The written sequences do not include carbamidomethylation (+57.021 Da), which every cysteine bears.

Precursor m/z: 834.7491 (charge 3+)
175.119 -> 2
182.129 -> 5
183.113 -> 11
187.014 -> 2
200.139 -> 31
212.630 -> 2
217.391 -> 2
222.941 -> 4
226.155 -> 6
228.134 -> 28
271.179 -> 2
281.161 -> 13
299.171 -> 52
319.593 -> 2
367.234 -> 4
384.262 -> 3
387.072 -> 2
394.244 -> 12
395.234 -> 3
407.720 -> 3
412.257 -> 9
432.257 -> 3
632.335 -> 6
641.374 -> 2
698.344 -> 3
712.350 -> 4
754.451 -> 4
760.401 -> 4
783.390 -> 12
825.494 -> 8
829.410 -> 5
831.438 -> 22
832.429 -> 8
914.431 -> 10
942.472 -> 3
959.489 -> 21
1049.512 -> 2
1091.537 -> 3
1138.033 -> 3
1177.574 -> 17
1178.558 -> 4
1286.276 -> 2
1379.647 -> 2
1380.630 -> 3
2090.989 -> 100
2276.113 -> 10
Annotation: 200.139 -> a2 | 226.155 -> internal PK | 228.134 -> b2 | 271.179 -> a3 | 281.161 -> b3-H2O | 299.171 -> b3 | 384.262 -> a4 | 394.244 -> b4-H2O | 395.234 -> b4-NH3 | 412.257 -> b4 | 432.257 -> y3 | 632.335 -> y5 | 698.344 -> b13-NH3++ | 712.350 -> internal PKELED | 760.401 -> y6 | 831.438 -> y7 | 942.472 -> y8-NH3 | 959.489 -> y8 | 1177.574 -> y10 | 1178.558 -> b21++ | 1379.647 -> y12 | 2090.989 -> y18
Match: QVAIPKELEDAMSMQAQAEREK
Est. probability: 99%
Modified residues: none | Elemental formula: C104H176N30O37S2 | Error: +0.0 ppm | Matched intensity: 76% | Backbone bonds with an ion: 11 of 21 | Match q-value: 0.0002 | Neutral mass: 2501.225 Da

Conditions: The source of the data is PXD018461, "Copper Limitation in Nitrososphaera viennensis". Organism of origin: Nitrososphaera viennensis EN76. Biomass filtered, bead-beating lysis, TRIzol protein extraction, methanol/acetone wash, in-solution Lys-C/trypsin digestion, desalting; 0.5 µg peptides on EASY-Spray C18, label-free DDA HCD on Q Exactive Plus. Conditions of this sample: strain: EN76; material: cells; treatment: copper limitation (TETA chelator); time: 13 days; extract: TRIzol protein extract. The digestion used trypsin. Data acquired on Q Exactive Plus. Fragment m/z values are singly charged equivalents where a charge could be assigned, and as recorded otherwise.